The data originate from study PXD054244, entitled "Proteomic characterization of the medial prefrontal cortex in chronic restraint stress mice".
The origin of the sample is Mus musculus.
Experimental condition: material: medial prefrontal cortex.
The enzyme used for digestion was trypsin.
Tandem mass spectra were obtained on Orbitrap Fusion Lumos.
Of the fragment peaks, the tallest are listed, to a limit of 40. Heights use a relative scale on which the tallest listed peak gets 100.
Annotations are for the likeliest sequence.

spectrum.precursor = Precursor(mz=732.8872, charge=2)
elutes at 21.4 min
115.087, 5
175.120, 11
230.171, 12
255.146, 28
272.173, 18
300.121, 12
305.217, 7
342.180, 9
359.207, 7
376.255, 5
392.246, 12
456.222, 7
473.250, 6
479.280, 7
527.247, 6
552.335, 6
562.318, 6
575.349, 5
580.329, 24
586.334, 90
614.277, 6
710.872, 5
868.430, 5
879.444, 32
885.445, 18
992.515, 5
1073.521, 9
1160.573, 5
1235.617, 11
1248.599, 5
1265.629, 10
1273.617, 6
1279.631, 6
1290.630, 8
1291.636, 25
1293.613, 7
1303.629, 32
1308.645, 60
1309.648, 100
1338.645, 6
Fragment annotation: 175.120 = y1+; 272.173 = y2+; 359.207 = y3+; 473.250 = y4+; 586.334 = y5+; 885.445 = y8+; 1073.521 = y10+; 392.246 = b1+; 479.280 = b2+; 580.329 = b3+; 879.444 = b6+; 992.515 = b7+; 255.146 = y2-NH3+; 342.180 = y3-NH3+; 456.222 = y4-NH3+; 868.430 = y8-NH3+; 562.318 = b3-H2O+; 1273.617 = b10-NH3+; 552.335 = a3+; 300.121 = internal PSD; 527.247 = internal PSDIN; 614.277 = internal PSDINS; 305.217 = tag ion
Interpretation: [+304.2071]-SSTPSDINSPR
Confidence in the match: near certain
Runners-up: nothing close
Modified residues: a TMTpro tag on the N-terminus | Molecular formula: C54[13C]7H102N16[15N]2O23 | Precursor mass error: +3.9 ppm | Organism: Mus musculus | Neutral mass: 1463.760 Da | Residues the ladder does not order: P4-D6